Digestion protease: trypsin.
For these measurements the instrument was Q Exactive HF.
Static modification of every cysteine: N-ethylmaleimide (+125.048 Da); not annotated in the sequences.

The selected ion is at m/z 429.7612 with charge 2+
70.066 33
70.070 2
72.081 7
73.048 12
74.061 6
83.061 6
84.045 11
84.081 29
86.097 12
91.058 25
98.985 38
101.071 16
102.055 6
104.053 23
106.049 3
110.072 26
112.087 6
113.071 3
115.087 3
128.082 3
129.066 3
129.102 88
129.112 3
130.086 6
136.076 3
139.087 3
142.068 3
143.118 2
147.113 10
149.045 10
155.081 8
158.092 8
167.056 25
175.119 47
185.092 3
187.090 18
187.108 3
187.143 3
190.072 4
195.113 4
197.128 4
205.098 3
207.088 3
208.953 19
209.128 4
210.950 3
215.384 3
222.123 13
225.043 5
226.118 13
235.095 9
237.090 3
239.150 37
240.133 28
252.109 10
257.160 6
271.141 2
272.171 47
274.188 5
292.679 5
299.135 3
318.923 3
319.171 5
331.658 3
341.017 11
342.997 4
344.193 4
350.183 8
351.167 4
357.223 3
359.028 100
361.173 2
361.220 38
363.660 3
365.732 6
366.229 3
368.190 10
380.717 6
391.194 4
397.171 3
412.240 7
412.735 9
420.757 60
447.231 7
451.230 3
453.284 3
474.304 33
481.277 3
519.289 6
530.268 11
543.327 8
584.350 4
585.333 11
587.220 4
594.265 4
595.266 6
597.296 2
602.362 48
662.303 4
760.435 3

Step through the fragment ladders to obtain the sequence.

Neutral precursor mass: 857.508 Da, from m/z 429.7612 at charge 2+.

y-ion ladder, read starting at the C-terminus, from H2O plus a proton (19.018):
y1 175.119: +156.101 = R
y2 274.188: +99.069 = V
y3 361.220: +87.032 = S
y4 474.304: +113.084 = L/I
y5 602.362: +128.058 = Q
What is left from the last y ion to MH+: 256.15 = a gap, perhaps K + Q

b ions in order from the N-terminus, measured from a proton (1.007):
b2 257.160: +256.153 = a gap, perhaps K + Q
b 585.333: +328.173 = a gap, left open
What remains between the final b ion and the whole peptide (MH+, less water)? 255.17 = a gap, perhaps R + V

So far the sequence reads [256.153]QLSVR, with masses in place of the unread parts. Each L may be isoleucine.

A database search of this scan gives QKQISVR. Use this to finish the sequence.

QK weighs 256.154, for the gap of 256.153.
The peptide's calculated mass is 857.508 Da.

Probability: 99%
Peak labels:
72.081	Imm-V
84.045	Imm-Q-NH3
84.081	Imm-K-NH3
86.097	Imm-L/I
101.071	a1
112.087	Imm-R-NH3
129.112	Imm-R
158.092	y1-NH3
175.119	y1
239.150	b2-H2O
240.133	b2-NH3
257.160	b2
274.188	y2
292.679	y5-H2O²⁺
344.193	y3-NH3
357.223	a3
361.220	y3
365.732	y6²⁺
368.190	b3-NH3
420.757	parent-H2O²⁺
474.304	y4
481.277	b4-NH3
584.350	y5-H2O
585.333	b5
602.362	y5